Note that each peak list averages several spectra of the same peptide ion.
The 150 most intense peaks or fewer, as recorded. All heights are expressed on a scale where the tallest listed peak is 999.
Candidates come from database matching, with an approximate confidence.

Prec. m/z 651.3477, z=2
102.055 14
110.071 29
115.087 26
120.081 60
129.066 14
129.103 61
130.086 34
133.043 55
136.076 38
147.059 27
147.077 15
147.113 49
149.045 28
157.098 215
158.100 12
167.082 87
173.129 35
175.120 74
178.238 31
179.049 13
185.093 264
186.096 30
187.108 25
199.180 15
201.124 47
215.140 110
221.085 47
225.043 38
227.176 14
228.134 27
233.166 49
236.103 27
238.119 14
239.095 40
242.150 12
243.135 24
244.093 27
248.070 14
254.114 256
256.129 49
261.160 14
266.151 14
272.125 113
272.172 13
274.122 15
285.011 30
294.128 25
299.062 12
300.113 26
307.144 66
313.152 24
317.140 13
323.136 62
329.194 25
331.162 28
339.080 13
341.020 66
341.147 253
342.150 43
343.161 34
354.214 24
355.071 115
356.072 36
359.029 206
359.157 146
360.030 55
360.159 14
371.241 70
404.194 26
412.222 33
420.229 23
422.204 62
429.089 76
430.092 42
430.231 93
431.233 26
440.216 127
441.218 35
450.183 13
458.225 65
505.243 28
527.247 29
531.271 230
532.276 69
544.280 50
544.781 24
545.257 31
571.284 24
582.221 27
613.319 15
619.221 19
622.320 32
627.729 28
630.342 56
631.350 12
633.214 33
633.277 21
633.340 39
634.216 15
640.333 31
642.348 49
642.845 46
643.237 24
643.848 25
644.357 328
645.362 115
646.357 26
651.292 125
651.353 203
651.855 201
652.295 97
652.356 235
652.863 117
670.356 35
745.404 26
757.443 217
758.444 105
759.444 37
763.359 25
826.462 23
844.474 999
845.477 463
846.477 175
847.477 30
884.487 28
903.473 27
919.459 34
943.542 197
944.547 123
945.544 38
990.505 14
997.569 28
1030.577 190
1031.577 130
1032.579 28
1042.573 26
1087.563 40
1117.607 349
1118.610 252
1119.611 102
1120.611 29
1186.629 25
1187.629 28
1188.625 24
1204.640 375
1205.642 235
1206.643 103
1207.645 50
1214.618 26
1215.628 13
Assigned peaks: 844.474 is y7, 845.477 is y7 M+1, 1204.640 is y11, 1117.607 is y10, 644.357 is y5, 185.093 is b2, 254.114 is b3-H2O, 341.147 is b4-H2O, 1118.610 is y10 M+1, 652.356 is parent^2+ M+2, 1205.642 is y11 M+1, 531.271 is y4, 757.443 is y6, 157.098 is a2, 651.353 is parent^2+, 651.855 is parent^2+ M+1, 943.542 is y8, 1030.577 is y9, 846.477 is y7 M+2, 359.157 is b4, 1031.577 is y9 M+1, 440.216 is b5-H2O, 944.547 is y8 M+1, 652.863 is parent^2+ M+3, 645.362 is y5 M+1, 272.125 is b3, 215.140 is y2, 758.444 is y6 M+1, 1206.643 is y11 M+2, 1119.611 is y10 M+2, 430.231 is a5, 167.082 is b2-H2O, 371.241 is y3, 532.276 is y4 M+1, 458.225 is b5, 133.043 is Imm-C(cam), 544.280 is b10^2+, 1207.645 is y11 M+3, 642.348 is parent-H2O^2+, 201.124 is internal SL, 642.845 is parent-H2O^2+ M+1, 342.150 is b4-H2O M+1, 1087.563 is b10, 945.544 is y8 M+2, 759.444 is y6 M+2, 441.218 is b5-H2O M+1, 173.129 is internal SL-CO, 545.257 is b6, 640.333 is b7-H2O, 186.096 is b2 M+1, 847.477 is y7 M+3, 527.247 is b6-H2O, 1120.611 is y10 M+3, 331.162 is a4, 1032.579 is y9 M+2, 1187.629 is y11-H2O M+1, 431.233 is a5 M+1, 646.357 is y5 M+2, 1186.629 is y11-H2O, 187.108 is internal SV, 544.781 is b10^2+ M+1, 1188.625 is y11-H2O M+2, 354.214 is y3-NH3, 826.462 is y7-H2O, 274.122 is internal LC(+57.02), 199.180 is internal LL-CO, 360.159 is b4 M+1, 227.176 is internal LL, 317.140 is internal C(+57.02)R, 158.100 is a2 M+1
Candidates, best first:
1. PSSSVSLLC(+57.02)RPV (prob. 0.99)
Modifications: carbamidomethylation on C9
Share of listed intensity explained: 74%
Residues the ladder does not order: P11-V12

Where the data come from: Sample organism: Homo sapiens. The data were collected using HCD fragmentation.